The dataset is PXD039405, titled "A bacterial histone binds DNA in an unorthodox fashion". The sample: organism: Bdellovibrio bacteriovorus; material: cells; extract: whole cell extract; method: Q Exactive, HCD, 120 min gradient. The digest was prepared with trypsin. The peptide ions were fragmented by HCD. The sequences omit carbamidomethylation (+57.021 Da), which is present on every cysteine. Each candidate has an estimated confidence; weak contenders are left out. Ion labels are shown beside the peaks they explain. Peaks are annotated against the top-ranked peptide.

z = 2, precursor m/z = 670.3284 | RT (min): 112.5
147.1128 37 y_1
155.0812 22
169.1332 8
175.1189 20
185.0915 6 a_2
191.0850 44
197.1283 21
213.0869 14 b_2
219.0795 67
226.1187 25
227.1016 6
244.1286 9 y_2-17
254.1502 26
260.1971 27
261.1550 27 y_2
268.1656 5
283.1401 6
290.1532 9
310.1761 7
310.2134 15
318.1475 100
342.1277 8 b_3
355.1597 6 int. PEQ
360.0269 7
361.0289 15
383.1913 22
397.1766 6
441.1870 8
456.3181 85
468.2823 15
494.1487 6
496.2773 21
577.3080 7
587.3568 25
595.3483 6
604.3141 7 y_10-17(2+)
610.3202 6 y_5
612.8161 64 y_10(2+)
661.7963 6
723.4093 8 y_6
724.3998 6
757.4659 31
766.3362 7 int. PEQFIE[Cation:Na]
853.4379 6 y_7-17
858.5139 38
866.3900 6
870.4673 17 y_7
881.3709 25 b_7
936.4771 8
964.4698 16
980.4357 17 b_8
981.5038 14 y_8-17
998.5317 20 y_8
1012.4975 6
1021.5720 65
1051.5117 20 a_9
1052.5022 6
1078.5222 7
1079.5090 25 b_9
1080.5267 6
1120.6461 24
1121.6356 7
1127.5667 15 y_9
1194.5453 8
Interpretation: DPEQFIEVVNK, carrying a sodium ion in place of a proton (+21.982 Da) at an undetermined site - probable, 90%
Protein: Thiol:disulfide interchange protein (B9G79_14560, A0A1Z3NB67); Position in protein: 44-54; Measured neutral mass: 1338.642 Da